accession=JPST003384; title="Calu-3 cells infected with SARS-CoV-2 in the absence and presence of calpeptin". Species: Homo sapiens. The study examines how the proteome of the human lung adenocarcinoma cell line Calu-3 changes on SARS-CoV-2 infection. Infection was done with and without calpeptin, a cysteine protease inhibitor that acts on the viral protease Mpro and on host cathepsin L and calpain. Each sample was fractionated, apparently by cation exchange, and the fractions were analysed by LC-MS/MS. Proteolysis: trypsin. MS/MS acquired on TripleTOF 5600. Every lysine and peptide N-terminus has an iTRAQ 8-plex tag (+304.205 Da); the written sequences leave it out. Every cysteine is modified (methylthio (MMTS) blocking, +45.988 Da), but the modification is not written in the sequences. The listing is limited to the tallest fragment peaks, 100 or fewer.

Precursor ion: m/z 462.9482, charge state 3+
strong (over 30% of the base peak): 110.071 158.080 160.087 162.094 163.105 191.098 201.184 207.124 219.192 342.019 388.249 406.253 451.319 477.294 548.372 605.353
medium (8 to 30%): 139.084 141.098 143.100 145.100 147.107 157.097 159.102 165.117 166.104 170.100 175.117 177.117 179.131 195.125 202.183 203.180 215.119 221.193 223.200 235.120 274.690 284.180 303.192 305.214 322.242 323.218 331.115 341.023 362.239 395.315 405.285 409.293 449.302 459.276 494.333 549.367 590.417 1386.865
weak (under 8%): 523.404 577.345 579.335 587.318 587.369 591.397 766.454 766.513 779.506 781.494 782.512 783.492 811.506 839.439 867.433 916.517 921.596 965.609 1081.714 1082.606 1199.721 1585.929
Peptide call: TAQPHPK, 90%
Elemental formula: C48[13C]14H103N17[15N]2O16 | Monoisotopic mass: 1385.8241 Da | Precursor mass error: -0.9 ppm | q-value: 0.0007 | Order taken from the database: P4-H5
Annotation: 110.071 = imm(H) | 274.690 = y2++ | 305.214 = tag ion | 406.253 = b1 | 449.302 = a2 | 451.319 = y1 | 477.294 = b2 | 548.372 = y2 | 605.353 = b3